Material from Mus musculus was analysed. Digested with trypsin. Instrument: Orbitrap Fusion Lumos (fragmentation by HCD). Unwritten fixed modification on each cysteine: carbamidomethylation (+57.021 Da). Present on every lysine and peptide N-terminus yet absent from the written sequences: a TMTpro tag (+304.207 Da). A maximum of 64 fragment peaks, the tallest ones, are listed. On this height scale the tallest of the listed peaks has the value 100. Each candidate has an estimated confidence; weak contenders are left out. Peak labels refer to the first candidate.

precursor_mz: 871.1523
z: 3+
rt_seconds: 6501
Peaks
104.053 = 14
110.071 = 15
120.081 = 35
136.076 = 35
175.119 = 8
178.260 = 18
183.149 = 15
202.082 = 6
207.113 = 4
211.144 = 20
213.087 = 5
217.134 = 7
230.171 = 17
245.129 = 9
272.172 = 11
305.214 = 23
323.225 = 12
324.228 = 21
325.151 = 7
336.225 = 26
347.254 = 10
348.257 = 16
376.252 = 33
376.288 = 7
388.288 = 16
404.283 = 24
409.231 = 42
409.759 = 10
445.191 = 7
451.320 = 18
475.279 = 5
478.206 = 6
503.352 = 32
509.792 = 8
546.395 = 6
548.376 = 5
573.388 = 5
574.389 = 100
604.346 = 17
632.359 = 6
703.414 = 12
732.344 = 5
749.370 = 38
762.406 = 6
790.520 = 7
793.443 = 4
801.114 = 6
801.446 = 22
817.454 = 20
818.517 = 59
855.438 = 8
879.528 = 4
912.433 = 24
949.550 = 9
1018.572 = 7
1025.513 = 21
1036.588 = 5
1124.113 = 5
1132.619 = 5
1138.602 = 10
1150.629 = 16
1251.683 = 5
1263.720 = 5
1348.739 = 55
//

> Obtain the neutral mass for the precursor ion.
Neutral mass: 2610.435 Da; formula: (m/z − 1.00728) × 3.

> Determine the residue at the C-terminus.
That is arginine (R).

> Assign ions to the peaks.
ion	m/z
y1	175.119
y2	272.172
y3	409.231
y6	749.370
y7	912.433
y8	1025.513
y9	1138.602
y10	1251.683
y11	1348.739
b1	404.283
b2	503.352
b3	574.389
b5	818.517
b6	949.550
b7	1036.588
b8	1150.629
b9	1263.720
y6-NH3	732.344
b7-H2O	1018.572
b8-H2O	1132.619
a1	376.288
a3	546.395
a5	790.520
int IP-CO	183.149
int SN	202.082
int IP	211.144
int PF-CO	217.134
int PF	245.129
int IPL	324.228
int PQDH	478.206
immonium M	104.053
immonium H	110.071
immonium F	120.081
immonium Y	136.076
cleaved tag	305.214

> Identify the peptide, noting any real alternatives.
VVAPFMSNIPLLLYPQDHPR (0.99)

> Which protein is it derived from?
Prosaposin (Psap, Q61207), residues 166 to 185.